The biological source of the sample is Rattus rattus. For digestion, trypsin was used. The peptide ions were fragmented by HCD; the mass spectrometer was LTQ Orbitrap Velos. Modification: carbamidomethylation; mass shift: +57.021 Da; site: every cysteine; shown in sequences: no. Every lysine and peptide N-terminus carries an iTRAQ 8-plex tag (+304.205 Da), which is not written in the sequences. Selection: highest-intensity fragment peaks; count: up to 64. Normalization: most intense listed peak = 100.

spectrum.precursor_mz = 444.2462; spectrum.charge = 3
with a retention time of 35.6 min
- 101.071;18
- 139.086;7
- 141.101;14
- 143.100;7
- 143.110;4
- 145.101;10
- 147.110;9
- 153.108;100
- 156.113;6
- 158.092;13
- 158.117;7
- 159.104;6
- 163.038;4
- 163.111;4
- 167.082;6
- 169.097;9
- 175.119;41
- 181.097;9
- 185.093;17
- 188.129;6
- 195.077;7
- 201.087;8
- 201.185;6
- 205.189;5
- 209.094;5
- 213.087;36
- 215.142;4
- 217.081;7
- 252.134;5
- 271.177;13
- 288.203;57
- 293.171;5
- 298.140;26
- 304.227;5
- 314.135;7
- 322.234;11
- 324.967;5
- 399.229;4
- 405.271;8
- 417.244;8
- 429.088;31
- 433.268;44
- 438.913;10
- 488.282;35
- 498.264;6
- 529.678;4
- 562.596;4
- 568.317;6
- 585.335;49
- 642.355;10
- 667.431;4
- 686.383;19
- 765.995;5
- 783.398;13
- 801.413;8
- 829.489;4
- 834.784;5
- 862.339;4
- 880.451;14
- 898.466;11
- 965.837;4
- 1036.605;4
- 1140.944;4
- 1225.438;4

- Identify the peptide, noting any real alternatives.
  QPDTPAELR (prob. 0.99)

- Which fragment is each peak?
  - 101.071: Q immonium
- 141.101: internal-PA-CO
- 158.092: y1-NH3
- 169.097: internal-PA
- 175.119: y1
- 185.093: internal-PD-CO
- 201.087: internal-AE
- 213.087: internal-PD
- 217.081: internal-DT
- 271.177: y2-NH3
- 288.203: y2
- 293.171: y5++
- 298.140: internal-PAE
- 314.135: internal-PDT
- 399.229: y3-H2O
- 405.271: a1
- 417.244: y3
- 433.268: b1
- 488.282: y4
- 585.335: y5
- 686.383: y6
- 783.398: y7-H2O
- 801.413: y7
- 880.451: y8-H2O
- 898.466: y8

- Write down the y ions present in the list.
  y1, y2, y3, y4, y5, y6, y7 and y8.

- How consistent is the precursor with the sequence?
  Expected m/z 444.2471; deviation -2.1 ppm.

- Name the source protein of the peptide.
  Maleylacetoacetate isomerase (Gstz1, P57113, Rattus norvegicus), residues 207 to 215.